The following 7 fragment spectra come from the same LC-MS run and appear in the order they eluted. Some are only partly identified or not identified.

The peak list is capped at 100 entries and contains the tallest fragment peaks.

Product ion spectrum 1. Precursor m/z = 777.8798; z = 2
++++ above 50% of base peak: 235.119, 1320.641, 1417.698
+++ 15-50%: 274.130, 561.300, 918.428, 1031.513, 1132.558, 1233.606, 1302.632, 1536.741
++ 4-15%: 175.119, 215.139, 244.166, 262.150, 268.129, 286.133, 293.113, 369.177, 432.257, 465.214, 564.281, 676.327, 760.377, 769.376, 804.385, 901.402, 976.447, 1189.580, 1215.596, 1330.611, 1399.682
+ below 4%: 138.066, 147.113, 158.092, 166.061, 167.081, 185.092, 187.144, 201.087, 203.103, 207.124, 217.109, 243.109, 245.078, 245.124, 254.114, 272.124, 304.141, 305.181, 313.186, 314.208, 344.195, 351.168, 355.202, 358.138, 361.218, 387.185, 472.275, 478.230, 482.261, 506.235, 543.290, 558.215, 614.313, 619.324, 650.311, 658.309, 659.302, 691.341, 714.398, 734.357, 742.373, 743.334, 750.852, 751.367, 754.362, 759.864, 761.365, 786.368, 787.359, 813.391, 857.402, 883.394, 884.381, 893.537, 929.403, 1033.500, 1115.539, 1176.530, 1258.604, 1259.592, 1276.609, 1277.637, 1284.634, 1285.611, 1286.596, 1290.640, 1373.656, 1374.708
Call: HPSTTLNQDEAVSR (near certain, 99%)
Labelled peaks:
m/z 175.12: y1
m/z 262.15: y2
m/z 361.22: y3
m/z 432.26: y4
m/z 561.30: y5
m/z 676.33: y6
m/z 804.39: y7
m/z 918.43: y8
m/z 1031.51: y9
m/z 1132.56: y10
m/z 1233.61: y11
m/z 1320.64: y12
m/z 1417.70: y13
m/z 235.12: b2
m/z 751.37: b7
m/z 158.09: y1-NH3
m/z 245.12: y2-NH3
m/z 344.20: y3-NH3
m/z 543.29: y5-H2O
m/z 658.31: y6-H2O
m/z 659.30: y6-NH3
m/z 786.37: y7-H2O
m/z 787.36: y7-NH3
m/z 901.40: y8-NH3
m/z 1115.54: y10-NH3
m/z 1215.60: y11-H2O
m/z 1302.63: y12-H2O
m/z 1399.68: y13-H2O
m/z 217.11: b2-H2O
m/z 304.14: b3-H2O
m/z 506.24: b5-H2O
m/z 619.32: b6-H2O
m/z 976.45: b9-H2O
m/z 1176.53: b11-H2O
m/z 207.12: a2
m/z 167.08: internal-PS-H2O
m/z 185.09: internal-PS
m/z 187.14: internal-TL-CO
m/z 201.09: internal-EA
m/z 203.10: internal-TT
m/z 215.14: internal-TL
m/z 243.11: internal-NQ
m/z 245.08: internal-DE
m/z 358.14: internal-NQD
m/z 387.19: internal-PSTT
m/z 614.31: internal-PSTTLN

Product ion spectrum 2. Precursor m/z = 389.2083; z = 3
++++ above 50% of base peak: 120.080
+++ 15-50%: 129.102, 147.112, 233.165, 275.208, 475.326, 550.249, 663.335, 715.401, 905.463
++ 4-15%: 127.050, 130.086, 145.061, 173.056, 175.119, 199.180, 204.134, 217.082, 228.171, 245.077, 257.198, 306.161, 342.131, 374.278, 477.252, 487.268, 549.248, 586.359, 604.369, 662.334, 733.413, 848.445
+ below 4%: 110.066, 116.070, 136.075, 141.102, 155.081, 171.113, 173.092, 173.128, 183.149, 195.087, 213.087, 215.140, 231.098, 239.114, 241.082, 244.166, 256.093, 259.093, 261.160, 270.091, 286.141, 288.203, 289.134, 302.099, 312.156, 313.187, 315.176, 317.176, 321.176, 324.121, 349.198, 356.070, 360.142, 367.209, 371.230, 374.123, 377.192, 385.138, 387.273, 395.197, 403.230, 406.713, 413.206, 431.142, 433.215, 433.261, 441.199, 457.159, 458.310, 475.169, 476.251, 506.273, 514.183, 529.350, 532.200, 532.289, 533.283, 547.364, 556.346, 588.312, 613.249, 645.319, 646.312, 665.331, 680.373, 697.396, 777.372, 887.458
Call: FLGDEETVKK (near certain, 99%)
Labelled peaks:
m/z 147.11: y1
m/z 275.21: y2
m/z 374.28: y3
m/z 475.33: y4
m/z 604.37: y5
m/z 733.41: y6
m/z 367.21: y6(2+)
m/z 848.45: y7
m/z 905.46: y8
m/z 261.16: b2
m/z 433.22: b4
m/z 129.10: y1-H2O
m/z 130.09: y1-NH3
m/z 257.20: y2-H2O
m/z 586.36: y5-H2O
m/z 715.40: y6-H2O
m/z 887.46: y8-H2O
m/z 233.17: a2
m/z 145.06: internal-GD-CO
m/z 171.11: internal-LG
m/z 173.06: internal-GD
m/z 213.09: internal-ET-H2O
m/z 217.08: internal-DE-CO
m/z 228.17: internal-VK
m/z 231.10: internal-ET
m/z 241.08: internal-EE-H2O
m/z 245.08: internal-DE
m/z 259.09: internal-EE
m/z 286.14: internal-LGD
m/z 302.10: internal-GDE
m/z 342.13: internal-EET-H2O
m/z 360.14: internal-EET
m/z 374.12: internal-DEE
m/z 431.14: internal-GDEE
m/z 475.17: internal-DEET
m/z 120.08: imm. F

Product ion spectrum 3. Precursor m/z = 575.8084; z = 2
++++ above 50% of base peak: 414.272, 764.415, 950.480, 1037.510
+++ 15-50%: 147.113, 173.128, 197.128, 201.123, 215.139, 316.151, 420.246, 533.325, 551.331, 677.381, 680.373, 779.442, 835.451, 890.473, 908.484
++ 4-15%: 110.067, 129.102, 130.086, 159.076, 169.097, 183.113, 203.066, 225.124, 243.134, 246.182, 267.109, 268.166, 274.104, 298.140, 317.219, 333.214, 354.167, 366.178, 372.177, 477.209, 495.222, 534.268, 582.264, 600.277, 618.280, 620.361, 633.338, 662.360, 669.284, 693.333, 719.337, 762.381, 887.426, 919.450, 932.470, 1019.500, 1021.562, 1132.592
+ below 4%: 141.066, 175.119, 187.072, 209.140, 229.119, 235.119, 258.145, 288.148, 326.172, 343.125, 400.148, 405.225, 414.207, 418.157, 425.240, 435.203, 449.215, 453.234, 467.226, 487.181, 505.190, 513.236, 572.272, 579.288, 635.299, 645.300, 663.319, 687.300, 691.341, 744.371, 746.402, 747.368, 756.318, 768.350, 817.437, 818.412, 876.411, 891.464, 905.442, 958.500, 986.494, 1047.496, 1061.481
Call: ELEVEHPAVK (near certain, 99%)
Labelled peaks:
m/z 147.11: y1
m/z 246.18: y2
m/z 317.22: y3
m/z 414.27: y4
m/z 551.33: y5
m/z 680.37: y6
m/z 779.44: y7
m/z 908.48: y8
m/z 1021.56: y9
m/z 243.13: b2
m/z 372.18: b3
m/z 905.44: b8
m/z 129.10: y1-H2O
m/z 130.09: y1-NH3
m/z 662.36: y6-H2O
m/z 890.47: y8-H2O
m/z 891.46: y8-NH3
m/z 225.12: b2-H2O
m/z 354.17: b3-H2O
m/z 453.23: b4-H2O
m/z 719.34: b6-H2O
m/z 887.43: b8-H2O
m/z 986.49: b9-H2O
m/z 215.14: a2
m/z 268.17: internal-PAV
m/z 366.18: internal-VEH
m/z 405.23: internal-HPAV
m/z 495.22: internal-EVEH
Looks chimeric with: ISDASGSISSVK [z=2] - b2 201.12, b3 316.15, y3 333.21, y4 420.25, y6 620.36, y7 677.38, y8 764.42, y9 835.45, y10 950.48, y11 1037.51

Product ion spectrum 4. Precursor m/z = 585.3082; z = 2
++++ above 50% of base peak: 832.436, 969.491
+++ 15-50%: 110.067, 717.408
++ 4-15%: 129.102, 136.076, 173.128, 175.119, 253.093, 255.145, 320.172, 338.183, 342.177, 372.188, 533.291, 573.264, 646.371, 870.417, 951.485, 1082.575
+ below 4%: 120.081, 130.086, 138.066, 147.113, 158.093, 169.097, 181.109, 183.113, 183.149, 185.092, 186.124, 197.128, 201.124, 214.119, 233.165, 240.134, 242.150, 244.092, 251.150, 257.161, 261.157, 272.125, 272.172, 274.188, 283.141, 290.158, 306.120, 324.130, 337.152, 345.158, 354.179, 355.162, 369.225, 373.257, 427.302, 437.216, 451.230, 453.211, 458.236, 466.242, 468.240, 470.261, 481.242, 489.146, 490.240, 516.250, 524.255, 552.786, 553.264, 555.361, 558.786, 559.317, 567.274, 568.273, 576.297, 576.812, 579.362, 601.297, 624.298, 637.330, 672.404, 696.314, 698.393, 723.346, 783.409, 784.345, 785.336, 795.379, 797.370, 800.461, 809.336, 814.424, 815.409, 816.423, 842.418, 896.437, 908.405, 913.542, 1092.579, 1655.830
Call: SLHDALC[Carbamidomethyl]VVR (toss-up, 50%); else SIHDALC[Carbamidomethyl]VVR (toss-up, 50%)
Leucine and isoleucine cannot be told apart here.
Labelled peaks (best match):
m/z 175.12: y1
m/z 274.19: y2
m/z 373.26: y3
m/z 533.29: y4
m/z 646.37: y5
m/z 717.41: y6
m/z 832.44: y7
m/z 969.49: y8
m/z 1082.58: y9
m/z 201.12: b2
m/z 338.18: b3
m/z 453.21: b4
m/z 524.26: b5
m/z 637.33: b6
m/z 797.37: b7
m/z 896.44: b8
m/z 158.09: y1-NH3
m/z 257.16: y2-NH3
m/z 814.42: y7-H2O
m/z 815.41: y7-NH3
m/z 951.49: y8-H2O
m/z 183.11: b2-H2O
m/z 320.17: b3-H2O
m/z 173.13: a2
m/z 576.30: prec-H2O(2+)
m/z 251.15: internal-LH
m/z 253.09: internal-HD
m/z 324.13: internal-HDA
m/z 345.16: internal-ALC[Carbamidomethyl]
m/z 437.22: internal-LHDA

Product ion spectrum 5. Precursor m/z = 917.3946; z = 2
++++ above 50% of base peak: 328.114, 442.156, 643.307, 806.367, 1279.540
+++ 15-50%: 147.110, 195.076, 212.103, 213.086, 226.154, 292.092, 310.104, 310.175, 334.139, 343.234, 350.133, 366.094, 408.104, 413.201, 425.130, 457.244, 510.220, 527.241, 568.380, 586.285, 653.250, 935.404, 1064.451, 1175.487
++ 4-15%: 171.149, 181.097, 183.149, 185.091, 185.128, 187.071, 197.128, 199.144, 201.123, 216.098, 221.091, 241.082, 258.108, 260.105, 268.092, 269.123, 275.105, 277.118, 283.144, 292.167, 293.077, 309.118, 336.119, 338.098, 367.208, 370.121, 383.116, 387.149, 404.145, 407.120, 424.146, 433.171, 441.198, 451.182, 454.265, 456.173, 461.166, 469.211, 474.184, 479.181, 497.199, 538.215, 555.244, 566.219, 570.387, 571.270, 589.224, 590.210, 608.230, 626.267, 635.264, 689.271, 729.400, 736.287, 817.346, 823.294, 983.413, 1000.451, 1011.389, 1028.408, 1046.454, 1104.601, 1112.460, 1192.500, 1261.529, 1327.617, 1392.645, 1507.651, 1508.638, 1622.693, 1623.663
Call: NPDDISQEEYGEFYK (near certain, 99%)
Labelled peaks:
m/z 310.18: y2
m/z 457.24: y3
m/z 586.29: y4
m/z 643.31: y5
m/z 806.37: y6
m/z 935.40: y7
m/z 1064.45: y8
m/z 1192.50: y9
m/z 1279.54: y10
m/z 1392.65: y11
m/z 1507.65: y12
m/z 1622.69: y13
m/z 212.10: b2
m/z 442.16: b4
m/z 555.24: b5
m/z 1028.41: b9
m/z 292.17: y2-H2O
m/z 1046.45: y8-H2O
m/z 1175.49: y9-NH3
m/z 1261.53: y10-H2O
m/z 195.08: b2-NH3
m/z 309.12: b3-H2O
m/z 310.10: b3-NH3
m/z 424.15: b4-H2O
m/z 425.13: b4-NH3
m/z 538.22: b5-NH3
m/z 1011.39: b9-NH3
m/z 527.24: a5
m/z 185.09: internal-PD-CO
m/z 187.07: internal-GE
m/z 201.12: internal-IS
m/z 213.09: internal-PD
m/z 216.10: internal-SQ
m/z 221.09: internal-YG
m/z 258.11: internal-QE
m/z 277.12: internal-EF
m/z 328.11: internal-PDD
m/z 334.14: internal-GEF
m/z 350.13: internal-EYG
m/z 387.15: internal-QEE
m/z 441.20: internal-PDDI
m/z 474.18: internal-SQEE
m/z 497.20: internal-YGEF

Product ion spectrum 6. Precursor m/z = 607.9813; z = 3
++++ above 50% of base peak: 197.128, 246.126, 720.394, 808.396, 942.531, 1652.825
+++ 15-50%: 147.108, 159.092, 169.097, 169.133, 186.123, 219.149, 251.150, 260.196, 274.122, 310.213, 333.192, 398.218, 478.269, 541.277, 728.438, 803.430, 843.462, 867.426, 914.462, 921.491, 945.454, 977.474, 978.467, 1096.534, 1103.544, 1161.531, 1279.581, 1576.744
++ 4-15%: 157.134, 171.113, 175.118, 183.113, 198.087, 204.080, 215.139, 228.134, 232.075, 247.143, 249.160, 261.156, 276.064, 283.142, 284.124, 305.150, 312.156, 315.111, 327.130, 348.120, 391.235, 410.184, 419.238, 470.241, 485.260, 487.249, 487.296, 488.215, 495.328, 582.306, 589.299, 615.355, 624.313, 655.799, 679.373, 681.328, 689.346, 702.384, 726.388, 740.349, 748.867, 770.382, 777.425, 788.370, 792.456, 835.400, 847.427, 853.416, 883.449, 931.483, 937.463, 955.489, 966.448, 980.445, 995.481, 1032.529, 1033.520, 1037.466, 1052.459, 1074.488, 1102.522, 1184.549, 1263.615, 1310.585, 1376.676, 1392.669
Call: GKPVIC[Carbamidomethyl]ATQM[Oxidation]LESMIK (near certain, 99%)
Labelled peaks:
m/z 260.20: y2
m/z 391.24: y3
m/z 478.27: y4
m/z 720.39: y6
m/z 867.43: y7
m/z 995.48: y8
m/z 1096.53: y9
m/z 770.38: y13(2+)
m/z 186.12: b2
m/z 495.33: b5
m/z 726.39: b7
m/z 955.49: b9
m/z 1102.52: b10
m/z 589.30: y5-H2O
m/z 702.38: y6-H2O
m/z 803.43: y7-CH4SO
m/z 931.48: y8-CH4SO
m/z 977.47: y8-H2O
m/z 978.47: y8-NH3
m/z 1032.53: y9-CH4SO
m/z 1310.59: y11-NH3
m/z 655.80: y11-NH3(2+)
m/z 169.10: b2-NH3
m/z 183.11: b4-NH3(2+)
m/z 310.21: internal-PVI
m/z 348.12: internal-ESM
m/z 470.24: internal-PVIC[Carbamidomethyl]
m/z 541.28: internal-PVIC[Carbamidomethyl]A
Looks chimeric with: C[Carbamidomethyl]IVDLQGLAAR [z=2] - y1 175.12, b2 274.12, y5 487.30, b4 488.22, y6 615.36, y7 728.44, y8 843.46, y9 942.53

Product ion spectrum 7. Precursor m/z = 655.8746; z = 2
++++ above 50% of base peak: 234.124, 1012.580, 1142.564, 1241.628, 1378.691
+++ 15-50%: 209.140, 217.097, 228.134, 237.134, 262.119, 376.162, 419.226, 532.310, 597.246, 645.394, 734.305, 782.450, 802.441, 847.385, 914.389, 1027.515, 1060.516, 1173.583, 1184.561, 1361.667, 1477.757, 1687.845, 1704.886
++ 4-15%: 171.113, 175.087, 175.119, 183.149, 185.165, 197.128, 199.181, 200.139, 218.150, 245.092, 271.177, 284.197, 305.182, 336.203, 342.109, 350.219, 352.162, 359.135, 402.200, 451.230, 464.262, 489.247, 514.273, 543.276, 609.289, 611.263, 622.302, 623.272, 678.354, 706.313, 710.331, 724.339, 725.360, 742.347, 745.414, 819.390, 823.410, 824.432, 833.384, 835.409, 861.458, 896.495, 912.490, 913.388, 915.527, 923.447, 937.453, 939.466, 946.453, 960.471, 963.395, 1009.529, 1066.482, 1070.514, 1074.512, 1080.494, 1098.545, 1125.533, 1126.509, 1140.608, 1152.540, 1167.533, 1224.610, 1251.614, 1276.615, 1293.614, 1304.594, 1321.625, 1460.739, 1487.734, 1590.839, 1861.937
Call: GLGAPIGSVLVGDR (very likely, 90%)
Labelled peaks:
m/z 175.12: y1
m/z 745.41: y7
m/z 802.44: y8
m/z 915.53: y9
m/z 1012.58: y10
m/z 171.11: b2
m/z 228.13: b3
m/z 200.14: a3

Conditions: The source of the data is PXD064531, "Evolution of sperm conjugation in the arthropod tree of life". The study traces how sperm conjugation evolved across arthropods and uses comparative proteomics of spermatostyles (sperm conjugate structures) from true bugs to test for molecular convergence with beetles. Spermatostyles pooled from several males were prepared in two replicate samples per species, each split into four gel slices. Conditions of this sample: organism: Cuerna striata; material: spermatostyles (pooled from several males); extract: SDS-PAGE gel slice, in-gel tryptic digest; fraction: gel slice 3. Protease: trypsin. Instrument: Orbitrap Fusion Lumos.